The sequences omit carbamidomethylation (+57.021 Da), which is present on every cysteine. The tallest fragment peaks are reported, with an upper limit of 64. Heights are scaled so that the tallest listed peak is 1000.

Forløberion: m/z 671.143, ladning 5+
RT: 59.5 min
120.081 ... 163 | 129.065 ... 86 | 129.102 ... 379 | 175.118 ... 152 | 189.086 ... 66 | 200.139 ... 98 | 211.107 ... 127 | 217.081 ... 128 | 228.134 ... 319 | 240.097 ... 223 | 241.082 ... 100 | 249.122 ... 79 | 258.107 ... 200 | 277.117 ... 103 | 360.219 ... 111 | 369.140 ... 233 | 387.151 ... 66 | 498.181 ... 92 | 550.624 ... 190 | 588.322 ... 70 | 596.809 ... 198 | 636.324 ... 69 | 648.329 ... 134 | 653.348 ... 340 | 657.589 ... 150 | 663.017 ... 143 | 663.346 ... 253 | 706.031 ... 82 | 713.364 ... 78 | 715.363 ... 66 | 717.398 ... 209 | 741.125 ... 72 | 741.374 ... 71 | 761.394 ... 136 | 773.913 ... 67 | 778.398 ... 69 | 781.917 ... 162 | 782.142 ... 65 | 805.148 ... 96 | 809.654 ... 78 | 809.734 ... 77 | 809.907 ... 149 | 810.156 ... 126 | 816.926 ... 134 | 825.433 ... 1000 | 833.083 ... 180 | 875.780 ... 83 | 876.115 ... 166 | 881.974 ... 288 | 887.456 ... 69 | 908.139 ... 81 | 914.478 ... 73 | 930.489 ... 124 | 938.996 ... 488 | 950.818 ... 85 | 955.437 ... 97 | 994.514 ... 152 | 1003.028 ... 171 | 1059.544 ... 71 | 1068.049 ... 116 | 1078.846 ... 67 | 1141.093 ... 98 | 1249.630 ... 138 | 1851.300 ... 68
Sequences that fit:
1. VQEQELKSEFEQNLSEKLSEQELQFRR [almost certain, 99%]
PTMs: none
Theoretical neutral mass: 3350.6743 Da
Explained intensity: 63%
Cleavages seen: 13 of 26
Protein: MICOS complex subunit MIC60 (IMMT, Q16891)
Position in protein: 500-526
Measured neutral mass: 3350.679 Da
Explained peaks:
- y13^2, 825.43
- y15^2, 939.00
- y10^2, 653.35
- b2, 228.13
- y14^2, 881.97
- int. EQE-18, 369.14
- int. QE-18, 240.10
- y11^2, 717.40
- int. QE, 258.11
- y9^2, 596.81
- y13^3, 550.62
- y20^3, 833.08
- y16^2, 1003.03
- y21^3 iso1, 876.12
- immonium F, 120.08
- y12^2, 781.92
- y16-17^2, 994.51
- y1, 175.12
- y13-17^2, 816.93
- int. SE, 217.08
- b2-17, 211.11
- y15-17^2, 930.49
- y5^2, 360.22
- int. EF, 277.12
- a2, 200.14
- y21^3, 875.78
- int. EF-28, 249.12
- y14^3, 588.32
- int. EQE, 387.15
- int. SE-28, 189.09

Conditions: The sample analysed here came from Homo sapiens. The sample: clinical group: histologically normal; time: fetal; material: ovary; extract: basic reversed-phase peptide fractionation; method: basic reversed-phase fractionation, LTQ Orbitrap Elite; fraction: 08. The peptides come from proteins digested with trypsin. The method of fragmentation was HCD.